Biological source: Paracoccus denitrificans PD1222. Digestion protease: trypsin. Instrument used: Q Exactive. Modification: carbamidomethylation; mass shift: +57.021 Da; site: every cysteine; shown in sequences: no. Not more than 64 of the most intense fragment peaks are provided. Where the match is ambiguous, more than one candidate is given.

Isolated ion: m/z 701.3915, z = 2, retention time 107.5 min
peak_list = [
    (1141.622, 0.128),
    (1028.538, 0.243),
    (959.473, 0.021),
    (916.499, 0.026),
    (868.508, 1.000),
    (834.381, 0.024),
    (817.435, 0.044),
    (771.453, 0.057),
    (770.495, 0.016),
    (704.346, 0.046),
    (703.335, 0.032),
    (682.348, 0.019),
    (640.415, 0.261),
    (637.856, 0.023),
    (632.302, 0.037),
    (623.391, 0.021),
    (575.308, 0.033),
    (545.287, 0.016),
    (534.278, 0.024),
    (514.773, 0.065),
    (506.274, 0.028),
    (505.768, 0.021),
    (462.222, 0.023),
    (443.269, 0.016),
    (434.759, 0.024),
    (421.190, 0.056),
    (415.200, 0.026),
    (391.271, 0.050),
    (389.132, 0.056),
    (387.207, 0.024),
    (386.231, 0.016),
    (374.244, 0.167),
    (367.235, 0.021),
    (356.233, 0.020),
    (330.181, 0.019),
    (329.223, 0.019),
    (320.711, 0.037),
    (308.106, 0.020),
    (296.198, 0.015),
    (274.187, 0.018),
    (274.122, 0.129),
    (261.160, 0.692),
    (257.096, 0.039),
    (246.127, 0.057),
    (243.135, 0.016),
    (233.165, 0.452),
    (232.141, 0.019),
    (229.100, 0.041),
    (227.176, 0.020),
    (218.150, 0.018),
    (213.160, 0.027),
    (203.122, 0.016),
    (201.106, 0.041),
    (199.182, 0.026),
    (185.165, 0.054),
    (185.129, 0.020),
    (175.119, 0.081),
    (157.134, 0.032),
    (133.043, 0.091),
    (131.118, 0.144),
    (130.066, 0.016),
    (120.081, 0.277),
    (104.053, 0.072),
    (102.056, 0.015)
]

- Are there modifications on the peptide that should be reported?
  No, there is none to report.

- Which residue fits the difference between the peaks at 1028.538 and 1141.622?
  The interval measures 113.084 and matches leucine or isoleucine (L/I), residue mass 113.084.

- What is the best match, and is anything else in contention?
  FLLCPMPGLVVR (0.99)

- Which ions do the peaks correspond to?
  175.119 y1; 274.187 y2; 640.415 y6; 320.711 y6^2+; 771.453 y7; 386.231 y7^2+; 868.508 y8; 434.759 y8^2+; 1028.538 y9; 514.773 y9^2+; 1141.622 y10; 261.160 b2; 374.244 b3; 534.278 b4; 623.391 y6-NH3; 356.233 b3-H2O; 233.165 a2; 199.182 internal-LL-CO; 201.106 internal-PM-CO; 227.176 internal-LL; 229.100 internal-PM; 246.127 internal-LC-CO; 274.122 internal-LC; 367.235 internal-PGLV; 387.207 internal-LLC; 389.132 internal-CPM; 104.053 imm. M; 120.081 imm. F; 133.043 imm. C(cam)
Probable co-eluting peptide: IVSTSQEVDVMVLEIDEAK/3 at m/z 702.36, with 213.160 b2; 218.150 y2; 462.222 y4; 575.308 y5; 704.346 y6; 817.435 y7; 916.499 y8; 959.473 b9